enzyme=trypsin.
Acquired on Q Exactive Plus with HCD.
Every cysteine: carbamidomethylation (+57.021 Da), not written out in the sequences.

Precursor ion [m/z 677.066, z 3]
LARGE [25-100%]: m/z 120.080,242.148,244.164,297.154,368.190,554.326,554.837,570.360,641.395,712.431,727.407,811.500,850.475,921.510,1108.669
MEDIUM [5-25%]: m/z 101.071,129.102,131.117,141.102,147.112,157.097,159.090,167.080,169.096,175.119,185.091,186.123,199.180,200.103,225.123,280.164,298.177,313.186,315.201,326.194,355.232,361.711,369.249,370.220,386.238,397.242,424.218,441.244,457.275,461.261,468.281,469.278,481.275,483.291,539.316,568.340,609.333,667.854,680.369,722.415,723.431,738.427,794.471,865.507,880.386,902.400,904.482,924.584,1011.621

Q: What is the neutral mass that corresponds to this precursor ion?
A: Taking the proton mass 1.00728 off the m/z and then multiplying by 3 gives 2028.176 Da.

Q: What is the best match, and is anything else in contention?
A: IQLQAPAQAPSLVAAIAAAPK (confident, 99%)

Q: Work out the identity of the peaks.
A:
ion	m/z
y1+	147.112
y2+	244.164
y3+	315.201
y4+	386.238
y5+	457.275
y6+	570.360
y7+	641.395
y8+	712.431
y9+	811.500
y10+	924.584
y11+	1011.621
y12+	1108.669
y12++	554.837
y16++	738.427
b2+	242.148
b3+	355.232
b4+	483.291
b5+	554.326
b7+	722.415
b8+	850.475
b9+	921.510
y1-H2O+	129.102
y3-NH3+	298.177
y9-NH3+	794.471
b2-NH3+	225.123
b9-NH3+	904.482
AP-CO internal	141.102
PS-CO internal	157.097
PS-H2O internal	167.080
AP internal	169.096
PS internal	185.091
QA internal	200.103
QAP internal	297.154
LQA internal	313.186
QAPA internal	368.190
PSLV internal	397.242
QLQA internal	441.244
PSLVA internal	468.281
PSLVAA internal	539.316
immonium Q	101.071

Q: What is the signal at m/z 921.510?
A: The peak at m/z 921.510 is b9+: the first 9 residues (IQLQAPAQA), charge 1+.

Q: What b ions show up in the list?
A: b2, b3, b4, b5, b7, b8 and b9.

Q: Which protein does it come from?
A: Splicing factor 3A subunit 1 (AXG93_4542s1050, A0A176W0I9), residues 121 to 141.

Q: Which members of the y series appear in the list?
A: y1, y2, y3, y4, y5, y6, y7, y8, y9, y10, y11, y12 and y16.